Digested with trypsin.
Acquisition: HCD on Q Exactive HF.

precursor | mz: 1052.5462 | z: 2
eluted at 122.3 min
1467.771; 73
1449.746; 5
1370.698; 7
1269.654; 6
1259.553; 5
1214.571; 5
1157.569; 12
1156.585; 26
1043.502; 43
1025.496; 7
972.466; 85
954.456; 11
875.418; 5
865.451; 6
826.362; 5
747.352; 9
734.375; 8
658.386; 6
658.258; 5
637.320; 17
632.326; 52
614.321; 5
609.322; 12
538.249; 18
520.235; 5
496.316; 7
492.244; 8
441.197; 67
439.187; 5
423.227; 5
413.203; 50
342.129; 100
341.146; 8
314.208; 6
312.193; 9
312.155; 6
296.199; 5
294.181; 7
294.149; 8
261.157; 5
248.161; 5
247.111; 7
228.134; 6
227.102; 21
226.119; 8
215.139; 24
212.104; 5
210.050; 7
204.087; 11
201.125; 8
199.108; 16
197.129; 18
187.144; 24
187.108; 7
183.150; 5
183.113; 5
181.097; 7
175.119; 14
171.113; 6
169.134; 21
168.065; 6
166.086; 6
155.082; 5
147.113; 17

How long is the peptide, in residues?
It contains 21 residues.

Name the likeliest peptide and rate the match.
#1 PVPEDVPTIIAPGADGPTETK (almost certain)

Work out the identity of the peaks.
147.113: y1, 155.082: int PG, 169.134: a2, 171.113: int PT-28, 181.097: int PT-18, 187.144: int TI-28, 197.129: b2, 199.108: int PT, 215.139: int TI, 226.119: int APG, 227.102: int PE, 248.161: y2, 294.181: b3, 312.155: int DVP, 312.193: int PTI, 341.146: int PGAD, 342.129: int PED, 413.203: int DVPT, 423.227: b4, 441.197: int VPED, 496.316: int PTIIA, 520.235: b5-18, 538.249: b5, 609.322: a6, 614.321: y6-18, 632.326: y6, 637.320: b6, 734.375: b7, 747.352: y7, 875.418: y9, 954.456: y10-18, 972.466: y10, 1025.496: y11-18, 1043.502: y11, 1156.585: y12, 1467.771: y15

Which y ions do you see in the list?
y1, y2, y6, y7, y9, y10, y11, y12 and y15.

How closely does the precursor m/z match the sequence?
Compared with the calculated m/z (1052.5441), the error amounts to +2.0 ppm.